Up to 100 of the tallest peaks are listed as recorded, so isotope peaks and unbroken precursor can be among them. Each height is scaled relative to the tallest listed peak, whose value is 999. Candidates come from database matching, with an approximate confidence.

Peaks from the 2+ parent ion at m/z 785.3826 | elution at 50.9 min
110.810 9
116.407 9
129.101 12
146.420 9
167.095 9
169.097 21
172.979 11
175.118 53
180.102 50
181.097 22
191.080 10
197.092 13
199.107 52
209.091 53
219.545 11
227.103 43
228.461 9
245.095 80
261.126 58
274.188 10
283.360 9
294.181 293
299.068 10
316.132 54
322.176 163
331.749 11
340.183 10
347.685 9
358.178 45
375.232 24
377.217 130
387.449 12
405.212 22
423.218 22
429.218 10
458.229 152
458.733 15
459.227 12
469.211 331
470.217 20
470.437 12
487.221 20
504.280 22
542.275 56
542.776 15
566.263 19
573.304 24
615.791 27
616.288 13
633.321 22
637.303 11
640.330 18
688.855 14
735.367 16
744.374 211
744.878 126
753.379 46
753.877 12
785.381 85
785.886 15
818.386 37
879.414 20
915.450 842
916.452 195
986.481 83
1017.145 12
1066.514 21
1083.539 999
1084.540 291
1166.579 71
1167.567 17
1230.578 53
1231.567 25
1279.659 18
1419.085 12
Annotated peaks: 1083.539 = y10; 915.450 = y8; 469.211 = b4-H2O; 1084.540 = y10 isotope; 916.452 = y8 isotope; 322.176 = b3-H2O; 458.229 = y8 2+; 785.381 = p 2+; 986.481 = y9; 245.095 = int M(ox)P; 1166.579 = y11-CH4SO; 261.126 = int IM(ox); 542.275 = y10 2+; 316.132 = int M(ox)PA; 209.091 = b2-H2O; 1230.578 = y11; 175.118 = y1; 199.107 = a2; 753.379 = p-CH4SO 2+; 358.178 = int PIM(ox); 227.103 = b2; 818.386 = y7; 615.791 = y11 2+; 375.232 = y3; 633.321 = y5; 504.280 = y4; 1066.514 = y10-NH3; 169.097 = int PA; 487.221 = b4; 470.217 = b4-H2O isotope; 566.263 = b5-H2O; 1279.659 = y12-CH4SO; 785.886 = p 2+ isotope; 458.733 = y8 2+ isotope; 542.776 = y10 2+ isotope; 616.288 = y11 2+ isotope; 459.227 = a4; 753.877 = p-CH4SO 2+ isotope; 637.303 = b6-H2O; 274.188 = y2; 340.183 = b3; 429.218 = int IM(ox)PA
Putative peptide: EPIM(ox)PAPGQEETVR
Assignment confidence: very high, 99%
Calculated monoisotopic mass: 1568.7505 Da
Mass error: +0.1 ppm
Matched intensity: 78%
Backbone bonds with an ion: 11 of 13
Protein: Lipoma-preferred partner homolog (Lpp, Q8BFW7)
Protein positions: 542-555
Order not shown by the fragments: E1-P2, G8-Q9

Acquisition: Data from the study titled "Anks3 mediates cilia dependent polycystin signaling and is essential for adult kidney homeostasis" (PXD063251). Material from Mus musculus was analysed. The sample: strain: Pkd1 flox/flox; Pax8rtTA; TetOCre; material: primary kidney cell culture; extract: anti-Anks3 immunoprecipitate, 75 kDa gel band. Digestion protease: trypsin. The instrument was Q Exactive Plus.